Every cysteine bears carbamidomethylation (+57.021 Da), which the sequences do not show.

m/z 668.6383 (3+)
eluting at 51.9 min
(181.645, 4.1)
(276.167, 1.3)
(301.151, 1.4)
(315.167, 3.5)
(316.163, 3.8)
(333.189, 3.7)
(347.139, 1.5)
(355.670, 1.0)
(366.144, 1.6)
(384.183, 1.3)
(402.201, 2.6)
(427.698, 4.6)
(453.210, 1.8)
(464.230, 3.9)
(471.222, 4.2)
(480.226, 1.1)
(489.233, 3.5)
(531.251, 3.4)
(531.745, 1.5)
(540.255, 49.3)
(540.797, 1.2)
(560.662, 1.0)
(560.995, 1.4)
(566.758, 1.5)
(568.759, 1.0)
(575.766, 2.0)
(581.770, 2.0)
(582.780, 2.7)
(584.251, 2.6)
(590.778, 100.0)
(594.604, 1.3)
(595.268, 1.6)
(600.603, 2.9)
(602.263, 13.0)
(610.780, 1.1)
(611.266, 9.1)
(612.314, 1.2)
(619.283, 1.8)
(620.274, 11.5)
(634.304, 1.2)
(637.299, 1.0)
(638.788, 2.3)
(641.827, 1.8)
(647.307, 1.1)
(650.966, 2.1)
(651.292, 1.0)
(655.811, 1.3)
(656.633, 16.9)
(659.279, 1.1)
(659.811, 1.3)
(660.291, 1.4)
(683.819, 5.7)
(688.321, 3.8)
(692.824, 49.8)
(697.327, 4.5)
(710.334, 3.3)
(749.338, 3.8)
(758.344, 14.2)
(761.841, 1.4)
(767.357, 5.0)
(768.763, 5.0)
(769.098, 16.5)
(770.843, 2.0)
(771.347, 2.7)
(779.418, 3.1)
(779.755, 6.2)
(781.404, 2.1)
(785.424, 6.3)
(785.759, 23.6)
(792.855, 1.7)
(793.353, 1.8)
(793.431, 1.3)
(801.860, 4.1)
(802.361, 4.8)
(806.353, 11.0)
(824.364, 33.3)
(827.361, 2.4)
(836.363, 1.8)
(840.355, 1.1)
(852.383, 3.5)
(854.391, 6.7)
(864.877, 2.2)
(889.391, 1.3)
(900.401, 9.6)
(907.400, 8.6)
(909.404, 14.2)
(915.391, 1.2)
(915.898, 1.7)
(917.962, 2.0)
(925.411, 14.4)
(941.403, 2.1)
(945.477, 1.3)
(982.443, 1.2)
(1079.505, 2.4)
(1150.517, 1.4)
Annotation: y2 (276.167), b3 (301.151), internal VNT (315.167), y3-NH3 (316.163), y3 (333.189), y6(2+) (355.670), y7(2+) (384.183), b4 (402.201), y8(2+) (427.698), y4 (464.230), b5-H2O (471.222), b5 (489.233), y10-H2O(2+) (531.251), y10-NH3(2+) (531.745), y10(2+) (540.255), y11-H2O(2+) (581.770), y11(2+) (590.778), b6-H2O (602.263), y5 (611.266), b6 (620.274), precursor-CH4SO(3+) (647.307), b7-H2O (659.279), y13-H2O(2+) (683.819), y13(2+) (692.824), y6 (710.334), y14(2+) (758.344), y7 (767.357), y15-H2O(2+) (792.855), y15-NH3(2+) (793.353), y15(2+) (801.860), y15(2+) iso1 (802.361), b8-H2O (806.353), b8 (824.364), y16(2+) (852.383), y8 (854.391), y17-H2O(2+) (900.401), b9-H2O (907.400), y17(2+) (909.404), b9 (925.411), y9 (982.443), y10 (1079.505), b11 (1150.517)
Candidate peptides: {"SVNTSMGFTPQSGVM(ox)MGTR": 0.80, "SVNTSMGFTPQSGVMM(ox)GTR": 0.20}
Observed mass: 2002.893 Da

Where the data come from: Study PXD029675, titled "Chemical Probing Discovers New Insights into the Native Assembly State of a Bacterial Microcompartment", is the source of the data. The sample originates from Salmonella enterica subsp. enterica serovar Typhimurium str. LT2. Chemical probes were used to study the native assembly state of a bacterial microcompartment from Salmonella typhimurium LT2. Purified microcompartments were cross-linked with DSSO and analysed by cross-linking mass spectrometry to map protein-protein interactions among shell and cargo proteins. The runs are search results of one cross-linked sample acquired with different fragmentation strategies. Conditions of this sample: strain: LT2; treatment: DSSO cross-linker. The digesting enzyme was trypsin. Which instrument and fragmentation? Orbitrap Fusion Lumos and CID.